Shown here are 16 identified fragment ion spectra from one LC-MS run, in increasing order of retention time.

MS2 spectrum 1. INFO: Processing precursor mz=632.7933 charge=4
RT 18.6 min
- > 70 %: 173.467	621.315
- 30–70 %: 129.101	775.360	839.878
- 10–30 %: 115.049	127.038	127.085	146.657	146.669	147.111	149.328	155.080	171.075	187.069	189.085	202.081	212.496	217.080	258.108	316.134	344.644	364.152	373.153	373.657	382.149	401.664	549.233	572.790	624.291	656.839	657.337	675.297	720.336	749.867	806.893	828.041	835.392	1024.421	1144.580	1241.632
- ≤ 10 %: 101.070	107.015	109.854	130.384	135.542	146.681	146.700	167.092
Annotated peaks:
147.111 → y1
1144.580 → y10
572.790 → y10^2
1241.632 → y11
621.315 → y11^2
656.839 → y12^2
749.867 → y14^2
806.893 → y16^2
835.392 → y17^2
258.108 → b2
129.101 → y1-18
101.070 → a1
657.337 → y12^2+i
Possible sequences:
1. QETTGGGGGGGGGGGEAPPAGEEEEKKK: 90%
Bond coverage: 8 of 27

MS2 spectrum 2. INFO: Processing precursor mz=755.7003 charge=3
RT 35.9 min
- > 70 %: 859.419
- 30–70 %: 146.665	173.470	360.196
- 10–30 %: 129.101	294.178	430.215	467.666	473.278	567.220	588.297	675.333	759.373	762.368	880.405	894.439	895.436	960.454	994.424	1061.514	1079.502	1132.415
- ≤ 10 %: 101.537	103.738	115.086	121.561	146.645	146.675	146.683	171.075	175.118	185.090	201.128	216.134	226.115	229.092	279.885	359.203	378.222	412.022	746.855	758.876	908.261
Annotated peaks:
175.118 → y1
359.203 → y3
675.333 → y7
762.368 → y8
859.419 → y9
430.215 → y9^2
1061.514 → y11
216.134 → b2
994.424 → b10
Possible sequences:
1. SKEEASTSSSPLTTPSSSAAPSR: 90%
Bond coverage: 8 of 22

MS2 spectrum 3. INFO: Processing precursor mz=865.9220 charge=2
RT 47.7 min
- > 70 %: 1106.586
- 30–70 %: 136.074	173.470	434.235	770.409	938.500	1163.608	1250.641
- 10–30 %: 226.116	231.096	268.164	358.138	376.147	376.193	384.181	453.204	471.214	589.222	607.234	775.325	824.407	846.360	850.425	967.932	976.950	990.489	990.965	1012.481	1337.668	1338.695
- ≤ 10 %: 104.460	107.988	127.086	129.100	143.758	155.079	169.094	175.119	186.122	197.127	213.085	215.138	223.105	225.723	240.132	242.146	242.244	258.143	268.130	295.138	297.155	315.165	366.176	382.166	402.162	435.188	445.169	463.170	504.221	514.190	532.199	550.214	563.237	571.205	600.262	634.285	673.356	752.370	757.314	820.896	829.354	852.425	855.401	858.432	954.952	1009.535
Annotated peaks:
175.119 → y1
376.193 → y4
673.356 → y7
770.409 → y8
434.235 → y9^2
938.500 → y10
1009.535 → y11
1106.586 → y12
1163.608 → y13
1250.641 → y14
1337.668 → y15
231.096 → b2
213.085 → b2-18
376.147 → b3-18
550.214 → b5-18
607.234 → b6-18
775.325 → b8-18
846.360 → b9-18
127.086 → internal-GP-28
155.079 → internal-GP
226.116 → internal-GPA
240.132 → internal-PAA
258.143 → internal-ISG
297.155 → internal-GPAA
315.165 → internal-ISGG
136.074 → Imm-Y
Possible sequences:
1. ETYSSGPAAPPPISGGSR: 99%
Bond coverage: 12 of 17

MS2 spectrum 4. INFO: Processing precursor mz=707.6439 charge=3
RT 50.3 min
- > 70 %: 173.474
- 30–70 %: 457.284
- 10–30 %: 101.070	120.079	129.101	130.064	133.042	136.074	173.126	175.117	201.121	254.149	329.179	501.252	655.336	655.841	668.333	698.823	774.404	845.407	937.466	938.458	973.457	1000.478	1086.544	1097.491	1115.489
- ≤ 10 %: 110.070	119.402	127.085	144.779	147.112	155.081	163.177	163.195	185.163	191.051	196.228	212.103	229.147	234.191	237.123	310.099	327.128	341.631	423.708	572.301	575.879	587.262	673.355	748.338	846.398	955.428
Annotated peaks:
175.117 → y1
457.284 → y4
229.147 → y4^2
572.301 → y5
673.355 → y6
774.404 → y7
937.466 → y8
1097.491 → y9
212.103 → b2
327.128 → b3
655.336 → y6-18
310.099 → b3-17
101.070 → Imm-Q
133.042 → Imm-C(cam)
136.074 → Imm-Y
Possible sequences:
1. NPDGDQGGPWC(+57.02)YTTDPGKR: 90%
Bond coverage: 9 of 18

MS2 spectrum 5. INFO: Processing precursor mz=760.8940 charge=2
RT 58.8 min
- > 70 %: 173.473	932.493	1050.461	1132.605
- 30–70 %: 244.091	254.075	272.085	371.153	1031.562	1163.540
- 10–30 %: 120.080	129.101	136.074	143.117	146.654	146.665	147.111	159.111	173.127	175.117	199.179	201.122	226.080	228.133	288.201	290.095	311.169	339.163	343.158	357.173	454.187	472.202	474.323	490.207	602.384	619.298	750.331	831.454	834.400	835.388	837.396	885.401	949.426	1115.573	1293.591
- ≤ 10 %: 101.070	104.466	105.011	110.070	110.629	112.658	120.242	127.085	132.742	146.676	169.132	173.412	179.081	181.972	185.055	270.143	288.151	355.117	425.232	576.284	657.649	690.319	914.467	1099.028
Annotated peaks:
147.111 → y1
474.323 → y4
602.384 → y6
831.454 → y8
932.493 → y9
1031.562 → y10
1132.605 → y11
290.095 → b3
490.207 → b5
690.319 → b7
129.101 → y1-18
1115.573 → y11-17
185.055 → b2-18
272.085 → b3-18
371.153 → b4-18
472.202 → b5-18
244.091 → internal-DGA
270.143 → internal-SVT-18
288.151 → internal-SVT
Possible sequences:
1. DSSVTVTNDGATILK: 99%
Bond coverage: 8 of 14

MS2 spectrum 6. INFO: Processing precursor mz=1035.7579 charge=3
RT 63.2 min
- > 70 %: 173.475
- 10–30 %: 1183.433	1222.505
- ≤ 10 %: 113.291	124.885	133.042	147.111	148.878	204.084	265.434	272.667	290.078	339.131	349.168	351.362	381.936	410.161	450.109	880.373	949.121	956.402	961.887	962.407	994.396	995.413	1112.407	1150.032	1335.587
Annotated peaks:
147.111 → y1
349.168 → y3
880.373 → y7
994.396 → y8
1222.505 → y10
1335.587 → y11
961.887 → y17^2
290.078 → b2
450.109 → b3
1112.407 → b9
1183.433 → b10
133.042 → a1
Possible sequences:
1. C(+57.02)EC(+57.02)PEGHEIAPDGSAC(+57.02)LDINEC(+57.02)ELSDK: 90%
Bond coverage: 10 of 26

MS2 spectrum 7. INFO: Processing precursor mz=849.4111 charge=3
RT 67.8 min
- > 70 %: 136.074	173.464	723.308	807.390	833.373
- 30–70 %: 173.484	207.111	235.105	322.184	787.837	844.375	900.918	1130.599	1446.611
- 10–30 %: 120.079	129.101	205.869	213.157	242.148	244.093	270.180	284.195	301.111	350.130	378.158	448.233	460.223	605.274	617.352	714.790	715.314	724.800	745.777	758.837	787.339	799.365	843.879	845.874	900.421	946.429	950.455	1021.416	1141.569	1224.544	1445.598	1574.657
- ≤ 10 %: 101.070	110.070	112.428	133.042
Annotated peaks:
799.365 → y7
946.429 → y8
1445.598 → y12
723.308 → y12^2
758.837 → y13^2
787.339 → y14^2
843.879 → y15^2
900.421 → y16^2
235.105 → b2
350.130 → b3
129.101 → y1-18
714.790 → y12-17^2
207.111 → a2
242.148 → internal-LGA
270.180 → internal-GLV
284.195 → internal-ILG
301.111 → internal-DQG
101.070 → Imm-Q
110.070 → Imm-H
120.079 → Imm-F
133.042 → Imm-C(cam)
136.074 → Imm-Y
787.837 → y14^2+i
844.375 → y15^2+i
900.918 → y16^2+i
1446.611 → y12+i
Possible sequences:
1. YADQGLVILGAPC(+57.02)NQFGHQENSK: 90%
Bond coverage: 9 of 22

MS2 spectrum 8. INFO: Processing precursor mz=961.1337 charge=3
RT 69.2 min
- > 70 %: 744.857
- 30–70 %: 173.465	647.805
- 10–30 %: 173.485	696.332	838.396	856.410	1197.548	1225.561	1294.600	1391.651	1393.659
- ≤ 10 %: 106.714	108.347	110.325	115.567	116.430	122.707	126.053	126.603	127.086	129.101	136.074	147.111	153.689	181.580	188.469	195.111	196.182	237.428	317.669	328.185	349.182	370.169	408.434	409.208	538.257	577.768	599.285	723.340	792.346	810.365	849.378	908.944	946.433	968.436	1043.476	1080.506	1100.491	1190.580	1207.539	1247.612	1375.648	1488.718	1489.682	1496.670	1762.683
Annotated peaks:
147.111 → y1
409.208 → y3
849.378 → y7
946.433 → y8
1043.476 → y9
1100.491 → y10
1197.548 → y11
599.285 → y11^2
1294.600 → y12
647.805 → y12^2
1391.651 → y13
696.332 → y13^2
1488.718 → y14
744.857 → y14^2
856.410 → b11
1225.561 → b16
1393.659 → b18
129.101 → y1-18
838.396 → b11-18
1207.539 → b16-18
1375.648 → b18-18
195.111 → internal-PP
349.182 → internal-PPPG
370.169 → internal-PSGGA
Possible sequences:
1. TGPVASASGGAPSGGAPAPPPPGPPPPMDFDK: 90%
Bond coverage: 12 of 31

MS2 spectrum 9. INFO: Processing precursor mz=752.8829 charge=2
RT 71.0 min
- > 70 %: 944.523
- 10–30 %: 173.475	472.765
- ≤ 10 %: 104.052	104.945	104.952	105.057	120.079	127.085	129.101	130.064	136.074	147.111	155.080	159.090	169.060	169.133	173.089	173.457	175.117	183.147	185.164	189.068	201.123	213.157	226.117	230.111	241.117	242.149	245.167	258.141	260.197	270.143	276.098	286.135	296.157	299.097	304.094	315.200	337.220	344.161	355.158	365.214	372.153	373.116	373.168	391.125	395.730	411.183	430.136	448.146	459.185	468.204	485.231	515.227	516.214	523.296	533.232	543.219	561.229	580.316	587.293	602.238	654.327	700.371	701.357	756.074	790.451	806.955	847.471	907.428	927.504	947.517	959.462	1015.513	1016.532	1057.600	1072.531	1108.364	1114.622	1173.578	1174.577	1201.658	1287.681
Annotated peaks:
175.117 → y1
523.296 → y5
580.316 → y6
790.451 → y8
395.730 → y8^2
847.471 → y9
944.523 → y10
472.765 → y10^2
1057.600 → y11
1114.622 → y12
1201.658 → y13
304.094 → b3
391.125 → b4
448.146 → b5
561.229 → b6
927.504 → y10-17
373.116 → b4-18
430.136 → b5-18
543.219 → b6-18
907.428 → b10-18
276.098 → a3
533.232 → a6
127.085 → internal-PG-28
155.080 → internal-PG
189.068 → internal-GM
258.141 → internal-SGL
365.214 → internal-LPGP
104.052 → Imm-M
Possible sequences:
1. DGMSGLPGPIGPPGPR: 99%
Bond coverage: 9 of 15

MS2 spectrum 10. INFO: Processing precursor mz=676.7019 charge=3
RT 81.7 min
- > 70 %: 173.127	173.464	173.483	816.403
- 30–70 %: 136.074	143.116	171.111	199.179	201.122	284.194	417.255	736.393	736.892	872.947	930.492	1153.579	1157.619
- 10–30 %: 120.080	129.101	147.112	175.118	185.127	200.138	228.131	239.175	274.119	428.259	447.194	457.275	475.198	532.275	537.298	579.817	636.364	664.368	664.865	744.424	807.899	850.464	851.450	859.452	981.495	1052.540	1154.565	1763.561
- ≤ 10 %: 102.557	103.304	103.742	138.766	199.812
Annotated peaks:
147.112 → y1
417.255 → y3
532.275 → y4
744.424 → y6
859.452 → y7
930.492 → y8
1157.619 → y11
664.368 → y13^2
736.393 → y15^2
816.403 → y16^2
872.947 → y17^2
171.111 → b2
284.194 → b3
129.101 → y1-18
807.899 → y16-17^2
143.116 → a2
228.131 → internal-GLG
664.865 → y13^2+i
736.892 → y15^2+i
Possible sequences:
1. VAIIC(+57.02)GSGLGGLADVLDNRK: 99%
Bond coverage: 12 of 19

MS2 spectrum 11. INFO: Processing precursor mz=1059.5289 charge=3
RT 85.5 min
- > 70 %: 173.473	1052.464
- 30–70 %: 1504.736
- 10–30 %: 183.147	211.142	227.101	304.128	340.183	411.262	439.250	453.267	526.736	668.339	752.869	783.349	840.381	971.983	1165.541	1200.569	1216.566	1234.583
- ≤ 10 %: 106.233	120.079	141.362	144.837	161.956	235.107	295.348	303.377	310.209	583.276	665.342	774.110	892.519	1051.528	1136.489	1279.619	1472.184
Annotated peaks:
668.339 → y5
840.381 → y7
1052.464 → y9
526.736 → y9^2
1165.541 → y10
583.276 → y10^2
1504.736 → y13
752.869 → y13^2
971.983 → y17^2
235.107 → b2
1234.583 → b11
304.128 → b3-18
1216.566 → b11-18
183.147 → internal-PI-28
211.142 → internal-PI
227.101 → internal-EP
310.209 → internal-LVP
340.183 → internal-PEI
439.250 → internal-PIVE
453.267 → internal-PEIL
665.342 → internal-PIVEPE
Possible sequences:
1. YASIC(+57.02)QQNGLVPIVEPEILPDGDHDLQR: 90%
Bond coverage: 7 of 27

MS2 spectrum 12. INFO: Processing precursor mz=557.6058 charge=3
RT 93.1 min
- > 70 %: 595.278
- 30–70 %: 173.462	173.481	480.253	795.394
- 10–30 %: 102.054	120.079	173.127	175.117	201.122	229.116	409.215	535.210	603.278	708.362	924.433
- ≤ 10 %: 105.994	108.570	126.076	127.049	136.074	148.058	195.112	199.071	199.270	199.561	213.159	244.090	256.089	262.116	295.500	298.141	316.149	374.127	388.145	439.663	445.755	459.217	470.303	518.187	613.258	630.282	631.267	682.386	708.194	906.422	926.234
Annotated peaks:
175.117 → y1
409.215 → y3
480.253 → y4
595.278 → y5
298.141 → y5^2
708.362 → y6
795.394 → y7
924.433 → y8
388.145 → b4
535.210 → b5
906.422 → y8-18
127.049 → b2-18
256.089 → b3-18
518.187 → b5-17
630.282 → b6-18
631.267 → b6-17
173.127 → internal-SL-28
201.122 → internal-SL
213.159 → internal-IV
229.116 → internal-VE
244.090 → internal-EN
262.116 → internal-NF
316.149 → internal-VES
102.054 → Imm-E
120.079 → Imm-F
Possible sequences:
1. GSENFIVESLDASFR: 99%
Bond coverage: 9 of 14

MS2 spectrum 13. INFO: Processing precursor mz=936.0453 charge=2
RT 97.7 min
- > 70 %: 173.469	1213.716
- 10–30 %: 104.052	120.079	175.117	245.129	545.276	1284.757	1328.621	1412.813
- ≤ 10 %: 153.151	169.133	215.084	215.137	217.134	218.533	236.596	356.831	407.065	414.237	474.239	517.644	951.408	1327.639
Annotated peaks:
175.117 → y1
1213.716 → y11
1284.757 → y12
1412.813 → y14
245.129 → b2
217.134 → a2
215.137 → internal-IT
104.052 → Imm-M
120.079 → Imm-F
Possible sequences:
1. LMITGAAPISAPVLTFLR: 90%
Bond coverage: 5 of 17

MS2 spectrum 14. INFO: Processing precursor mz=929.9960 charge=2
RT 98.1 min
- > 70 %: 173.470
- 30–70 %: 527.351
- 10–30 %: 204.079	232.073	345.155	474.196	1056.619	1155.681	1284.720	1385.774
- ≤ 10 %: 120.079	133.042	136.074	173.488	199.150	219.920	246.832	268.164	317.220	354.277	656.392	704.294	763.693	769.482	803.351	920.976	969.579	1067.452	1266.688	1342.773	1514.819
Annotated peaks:
317.220 → y3
527.351 → y5
656.392 → y6
769.482 → y7
969.579 → y9
1056.619 → y10
1155.681 → y11
1284.720 → y12
1385.774 → y13
1514.819 → y14
232.073 → b2
345.155 → b3
474.196 → b4
704.294 → b6
803.351 → b7
133.042 → a1
204.079 → a2
920.976 → parent-18^2
268.164 → internal-PLG
Possible sequences:
1. C(+57.02)ALETEVSSLLEPLGLK: 99%
Bond coverage: 11 of 16

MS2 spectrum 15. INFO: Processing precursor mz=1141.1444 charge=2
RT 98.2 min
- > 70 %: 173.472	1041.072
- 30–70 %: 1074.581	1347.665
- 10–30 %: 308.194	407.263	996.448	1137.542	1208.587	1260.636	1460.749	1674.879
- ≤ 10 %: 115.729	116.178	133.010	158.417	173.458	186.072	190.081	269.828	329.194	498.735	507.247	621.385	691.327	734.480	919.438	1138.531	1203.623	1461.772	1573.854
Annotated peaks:
1074.581 → y9
1203.623 → y10
1260.636 → y11
1347.665 → y12
1460.749 → y13
1573.854 → y14
1674.879 → y15
1041.072 → y19^2
308.194 → internal-PPL
407.263 → internal-PPLV
621.385 → internal-PPLVTL
Possible sequences:
1. LSPPLVTLLSGEPEVQYVALR: 90%
Bond coverage: 8 of 20

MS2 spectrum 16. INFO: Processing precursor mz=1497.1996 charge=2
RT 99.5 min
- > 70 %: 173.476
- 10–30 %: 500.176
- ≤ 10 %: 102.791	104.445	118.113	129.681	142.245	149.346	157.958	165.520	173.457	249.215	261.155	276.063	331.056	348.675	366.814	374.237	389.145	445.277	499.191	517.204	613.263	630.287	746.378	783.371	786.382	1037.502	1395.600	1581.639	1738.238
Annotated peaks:
261.155 → y3
374.237 → y4
445.277 → y5
746.378 → y7
1037.502 → y10
1395.600 → y14
517.204 → b4
630.287 → b5
499.191 → b4-18
500.176 → b4-17
613.263 → b5-17
783.371 → b7-17
389.145 → internal-LC(+57.02)D
Possible sequences:
1. QLC(+57.02)DILGVSPSELGEGGEDGSFWDALGGK: 90%
Bond coverage: 8 of 28

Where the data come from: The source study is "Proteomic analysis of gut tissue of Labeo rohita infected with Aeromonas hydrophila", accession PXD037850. Taxon: Labeo rohita. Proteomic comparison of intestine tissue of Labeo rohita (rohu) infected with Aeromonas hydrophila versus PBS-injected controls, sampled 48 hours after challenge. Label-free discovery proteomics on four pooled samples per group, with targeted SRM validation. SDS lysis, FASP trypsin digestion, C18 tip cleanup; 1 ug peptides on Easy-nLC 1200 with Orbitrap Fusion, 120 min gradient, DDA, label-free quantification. Sample conditions: material: intestine tissue; treatment: vehicle (PBS injection); time: 48 hours post infection. Digestion protease: trypsin. Spectra from Orbitrap Fusion, fragmentation method HCD.